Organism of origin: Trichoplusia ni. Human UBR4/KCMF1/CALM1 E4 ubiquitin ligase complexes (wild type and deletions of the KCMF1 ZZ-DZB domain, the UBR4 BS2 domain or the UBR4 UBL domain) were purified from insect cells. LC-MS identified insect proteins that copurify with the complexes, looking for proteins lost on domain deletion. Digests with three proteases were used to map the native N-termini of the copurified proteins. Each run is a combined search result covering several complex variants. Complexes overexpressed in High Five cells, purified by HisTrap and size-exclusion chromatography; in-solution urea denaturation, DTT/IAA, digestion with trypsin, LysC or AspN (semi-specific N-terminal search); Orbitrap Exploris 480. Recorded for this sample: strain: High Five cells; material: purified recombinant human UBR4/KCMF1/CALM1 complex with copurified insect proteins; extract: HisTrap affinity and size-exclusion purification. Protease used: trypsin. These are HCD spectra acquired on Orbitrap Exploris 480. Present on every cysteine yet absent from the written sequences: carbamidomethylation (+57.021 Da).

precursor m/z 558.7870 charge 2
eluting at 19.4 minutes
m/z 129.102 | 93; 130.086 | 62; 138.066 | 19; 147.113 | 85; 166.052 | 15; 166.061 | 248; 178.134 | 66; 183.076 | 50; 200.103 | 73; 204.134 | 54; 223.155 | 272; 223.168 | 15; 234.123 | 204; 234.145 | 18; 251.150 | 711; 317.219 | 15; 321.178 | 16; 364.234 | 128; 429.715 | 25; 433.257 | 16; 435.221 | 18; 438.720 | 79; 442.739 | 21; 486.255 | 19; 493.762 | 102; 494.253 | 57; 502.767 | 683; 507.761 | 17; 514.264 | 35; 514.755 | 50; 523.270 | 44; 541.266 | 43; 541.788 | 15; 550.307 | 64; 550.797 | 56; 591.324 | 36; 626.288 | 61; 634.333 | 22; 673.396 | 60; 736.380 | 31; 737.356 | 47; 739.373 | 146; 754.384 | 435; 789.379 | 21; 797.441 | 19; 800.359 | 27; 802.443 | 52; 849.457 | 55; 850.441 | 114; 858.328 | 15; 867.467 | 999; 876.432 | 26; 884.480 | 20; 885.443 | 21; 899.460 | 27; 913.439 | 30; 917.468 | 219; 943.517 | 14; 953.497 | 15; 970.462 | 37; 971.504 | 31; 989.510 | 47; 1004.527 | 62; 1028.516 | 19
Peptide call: AQDEARELGK
Certainty: near certain
Lower-ranked matches: -
Mods: none
Molecular formula: C45H77N15O18
Matched intensity: 17%
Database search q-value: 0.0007
Source protein: Lamin-C-like (LOC113501742, A0A7E5WDM1)
Organism: Trichoplusia ni
Order not fixed by the main ion series: A5-E7
Peak labels:
ion	m/z
y1	147.113
y2	204.134
y3	317.219
y6	673.396
y7	802.443
y8	917.468
y9(2+)	523.270
b2	200.103
b7	800.359
b8	913.439
b9	970.462
y1-18	129.102
y1-17	130.086
y8-18	899.460
y9-18(2+)	514.264
y9-17(2+)	514.755
b2-17	183.076
a8	885.443